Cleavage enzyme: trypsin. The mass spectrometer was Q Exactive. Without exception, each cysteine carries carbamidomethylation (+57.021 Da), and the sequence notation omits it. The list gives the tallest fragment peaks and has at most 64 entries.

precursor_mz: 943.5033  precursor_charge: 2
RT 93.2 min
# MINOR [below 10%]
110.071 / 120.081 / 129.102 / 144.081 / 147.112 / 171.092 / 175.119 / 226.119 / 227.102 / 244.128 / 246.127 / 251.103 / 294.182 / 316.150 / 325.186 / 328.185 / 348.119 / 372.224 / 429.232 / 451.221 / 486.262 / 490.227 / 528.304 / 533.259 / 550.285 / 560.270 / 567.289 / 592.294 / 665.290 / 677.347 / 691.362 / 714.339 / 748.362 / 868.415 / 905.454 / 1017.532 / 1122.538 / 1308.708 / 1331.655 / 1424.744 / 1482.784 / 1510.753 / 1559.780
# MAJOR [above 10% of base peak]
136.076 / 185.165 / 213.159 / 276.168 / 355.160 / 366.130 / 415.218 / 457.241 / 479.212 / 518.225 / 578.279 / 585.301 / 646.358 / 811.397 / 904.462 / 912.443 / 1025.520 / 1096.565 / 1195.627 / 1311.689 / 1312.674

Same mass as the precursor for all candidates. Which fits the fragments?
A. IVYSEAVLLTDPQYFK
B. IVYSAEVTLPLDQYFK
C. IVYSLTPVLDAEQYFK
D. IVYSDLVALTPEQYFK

(D)
The b and y ion matches total 7 for A, 6 for B, 7 for C and 15 for D.

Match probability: 0.99
Peak annotations: 120.081 imm. F, 129.102 y1-H2O, 136.076 imm. Y, 147.112 y1, 185.165 a2, 213.159 b2, 227.102 internal PE, 251.103 internal YS, 276.168 y2-H2O, 294.182 y2, 316.150 internal SDL, 328.185 internal DLV, 348.119 internal YSD-H2O, 355.160 internal PEQ, 366.130 internal YSD, 415.218 internal SDLV, 457.241 y3, 479.212 internal YSDL, 518.225 internal PEQY, 550.285 a5, 560.270 b5-H2O, 567.289 y4-H2O, 578.279 b5, 585.301 y4, 646.358 y11-NH3^2, 665.290 internal PEQYF, 691.362 b6, 714.339 y5, 811.397 y6, 912.443 y7, 1025.520 y8, 1096.565 y9, 1195.627 y10, 1308.708 y11, 1510.753 y13